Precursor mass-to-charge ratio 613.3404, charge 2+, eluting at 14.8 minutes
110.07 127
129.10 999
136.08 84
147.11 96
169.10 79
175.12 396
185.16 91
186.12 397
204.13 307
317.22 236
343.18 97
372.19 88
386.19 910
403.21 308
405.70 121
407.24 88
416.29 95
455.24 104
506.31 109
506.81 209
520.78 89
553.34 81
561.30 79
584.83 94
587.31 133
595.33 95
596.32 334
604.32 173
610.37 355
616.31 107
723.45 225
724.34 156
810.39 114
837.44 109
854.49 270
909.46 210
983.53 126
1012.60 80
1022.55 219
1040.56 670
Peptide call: GKGEMIGHVLGK
Confidence in the match: confident
Elemental formula: C53H92N16O15S | Theoretical neutral mass: 1224.6649 Da | Matched intensity: 60% | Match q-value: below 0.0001 | From protein: Peptidyl-tRNA hydrolase (pth, B2UPQ2) | Residues whose order the peaks leave open: G7-H8
Interpreted peaks: 147.11 -> y1 | 204.13 -> y2 | 317.22 -> y3 | 416.29 -> y4 | 610.37 -> y6 | 723.45 -> y7 | 854.49 -> y8 | 983.53 -> y9 | 1040.56 -> y10 | 520.78 -> y10 2+ | 584.83 -> y11 2+ | 186.12 -> b2 | 372.19 -> b4 | 616.31 -> b6 | 810.39 -> b8 | 405.70 -> b8 2+ | 909.46 -> b9 | 455.24 -> b9 2+ | 1022.55 -> b10 | 129.10 -> y1-H2O | 169.10 -> b2-NH3 | 407.24 -> int(IGHV) | 110.07 -> imm. H

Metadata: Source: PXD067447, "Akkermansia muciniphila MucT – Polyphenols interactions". The biological material was derived from Akkermansia muciniphila ATCC BAA-835. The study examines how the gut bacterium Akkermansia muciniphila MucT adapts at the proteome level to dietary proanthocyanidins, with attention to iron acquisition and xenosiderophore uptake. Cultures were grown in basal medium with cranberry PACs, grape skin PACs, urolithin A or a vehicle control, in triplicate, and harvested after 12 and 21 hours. Recorded for this sample: strain: MucT (ATCC BAA-835); material: cells; medium: basal medium; treatment: vehicle control; time: 12 h. The proteins were cleaved with trypsin. Instrument: Orbitrap Exploris 480, HCD.